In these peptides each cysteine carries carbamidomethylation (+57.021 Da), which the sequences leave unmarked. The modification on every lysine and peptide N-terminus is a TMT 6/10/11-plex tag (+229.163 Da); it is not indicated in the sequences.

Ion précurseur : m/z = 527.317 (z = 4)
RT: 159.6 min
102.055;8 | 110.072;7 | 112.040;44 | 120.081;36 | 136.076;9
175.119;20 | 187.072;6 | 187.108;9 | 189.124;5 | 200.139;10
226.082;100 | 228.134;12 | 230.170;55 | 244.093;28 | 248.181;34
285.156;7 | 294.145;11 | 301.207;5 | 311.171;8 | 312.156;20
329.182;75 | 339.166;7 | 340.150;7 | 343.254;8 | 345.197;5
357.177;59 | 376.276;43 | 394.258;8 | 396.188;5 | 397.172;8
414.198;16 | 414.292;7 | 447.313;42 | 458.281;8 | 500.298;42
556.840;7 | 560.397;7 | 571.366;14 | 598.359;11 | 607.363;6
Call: AEKPDLTFGELAK, secure
PTMs: only the fixed ones
Formula: C88[13C]12H163N18[15N]3O27
Explained intensity: 33%
Bond coverage: 8 of 12
Organism: Emiliania huxleyi
Measured neutral mass: 2105.239 Da
Stretches of unproven order: E2-K3, P4-D5, F8-E10
Explained peaks:
y1 376.276
y2 447.313
y3 560.397
b1 301.207
b3²⁺ 394.258
b5²⁺ 500.298
b6²⁺ 556.840
b7²⁺ 607.363
b7-H2O²⁺ 598.359
imm E 102.055
imm F 120.081
tag ion 230.170

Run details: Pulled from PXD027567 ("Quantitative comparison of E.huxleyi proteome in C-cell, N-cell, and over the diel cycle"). Sample source (organism): Emiliania huxleyi. Cleaved with trypsin. Mass spectrometer: Q Exactive HF. Fragmentation method: HCD.